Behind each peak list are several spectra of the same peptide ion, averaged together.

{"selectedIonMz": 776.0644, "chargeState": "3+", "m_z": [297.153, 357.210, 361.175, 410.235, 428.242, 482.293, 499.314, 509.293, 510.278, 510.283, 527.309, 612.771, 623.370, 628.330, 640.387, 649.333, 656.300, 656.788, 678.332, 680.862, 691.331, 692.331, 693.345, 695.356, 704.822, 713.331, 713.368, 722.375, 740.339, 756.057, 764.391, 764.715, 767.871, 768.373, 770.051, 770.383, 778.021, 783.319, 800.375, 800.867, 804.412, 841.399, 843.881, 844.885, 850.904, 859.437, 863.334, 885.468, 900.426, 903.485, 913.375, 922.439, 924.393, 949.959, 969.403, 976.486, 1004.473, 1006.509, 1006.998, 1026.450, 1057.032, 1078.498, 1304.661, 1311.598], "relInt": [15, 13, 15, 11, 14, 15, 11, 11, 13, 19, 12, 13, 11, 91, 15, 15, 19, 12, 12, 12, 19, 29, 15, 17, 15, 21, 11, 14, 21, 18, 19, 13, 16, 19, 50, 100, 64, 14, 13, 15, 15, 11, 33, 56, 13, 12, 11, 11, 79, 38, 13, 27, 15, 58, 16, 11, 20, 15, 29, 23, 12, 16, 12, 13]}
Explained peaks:
649.333	y5
1078.498	y9
692.331	y12^2+ +PAH
800.375	y14^2+ +TD
843.881	y15^2+ +S
900.426	y16^2+ +I
949.959	y17^2+ +V
1006.509	y18^2+ +L
428.242	b4
527.309	b5 +V
640.387	b6 +I
297.153	b3-H2O
410.235	b4-H2O
509.293	b5-H2O
510.283	b5-NH3
623.370	b6-NH3
499.314	a5
770.051	precursor-H2O^3+
770.383	precursor-NH3^3+
800.867	y14^2+ 13C
1006.998	y18^2+ 13C
Best candidate: QSVLVISTDPAHNLSDAFQQR - 90%
Molecular formula: C100H160N30O34 | Intensity explained: 40% | Residues the ladder does not order: Q1-V3, T8-D9, P10-H12, N13-D16, A17-R21

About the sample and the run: The sample material stems from Zea mays. Ions fragmented via CID.